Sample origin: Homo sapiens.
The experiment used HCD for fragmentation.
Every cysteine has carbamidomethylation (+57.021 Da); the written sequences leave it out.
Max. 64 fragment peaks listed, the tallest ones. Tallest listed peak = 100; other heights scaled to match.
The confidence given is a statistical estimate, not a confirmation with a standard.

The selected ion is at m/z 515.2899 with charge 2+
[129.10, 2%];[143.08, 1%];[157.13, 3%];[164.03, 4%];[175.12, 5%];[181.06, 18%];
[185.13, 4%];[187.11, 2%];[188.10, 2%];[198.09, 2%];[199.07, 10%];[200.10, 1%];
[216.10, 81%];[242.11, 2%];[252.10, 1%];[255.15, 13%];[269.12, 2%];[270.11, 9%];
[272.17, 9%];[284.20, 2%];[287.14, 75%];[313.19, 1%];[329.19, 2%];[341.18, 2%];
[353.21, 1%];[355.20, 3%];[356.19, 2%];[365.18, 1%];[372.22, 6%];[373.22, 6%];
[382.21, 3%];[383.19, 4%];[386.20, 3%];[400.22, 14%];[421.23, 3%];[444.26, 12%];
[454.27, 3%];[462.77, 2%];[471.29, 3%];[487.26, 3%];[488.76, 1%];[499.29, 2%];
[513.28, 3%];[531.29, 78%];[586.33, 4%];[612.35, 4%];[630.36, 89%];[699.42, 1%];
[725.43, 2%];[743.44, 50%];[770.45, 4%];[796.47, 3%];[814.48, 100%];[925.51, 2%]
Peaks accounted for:
175.12  y1 +R
272.17  y2 +P
373.22  y3 +T
444.26  y4 +A
531.29  y5 +S
630.36  y6 +V
743.44  y7 +L
372.22  y7(2+)
814.48  y8 +A
216.10  b2 +SQ
287.14  b3 +A
400.22  b4 +L
499.29  b5 +V
255.15  y2-NH3
356.19  y3-NH3
513.28  y5-H2O
612.35  y6-H2O
725.43  y7-H2O
796.47  y8-H2O
925.51  y9-NH3
462.77  y9-H2O(2+)
198.09  b2-H2O
199.07  b2-NH3
269.12  b3-H2O
270.11  b3-NH3
382.21  b4-H2O
383.19  b4-NH3
188.10  a2
471.29  a5
157.13  int. AL-CO
185.13  int. AL
187.11  int. VS
200.10  int. QA
284.20  int. ALV
313.19  int. QAL
Matches:
1. SQALVSATPR (99%)
PTMs: none | Chemical formula: C43H76N14O15 | Precursor mass error: +3.7 ppm | Explained intensity: 91% | Cleavages seen: 8 of 9 | Protein match: Kinetochore-associated protein NSL1 homolog (NSL1, Q96IY1) | Residues: 24-33 | Taxon: Homo sapiens | Neutral mass: 1028.565 Da | Residues whose order the peaks leave open: S1-Q2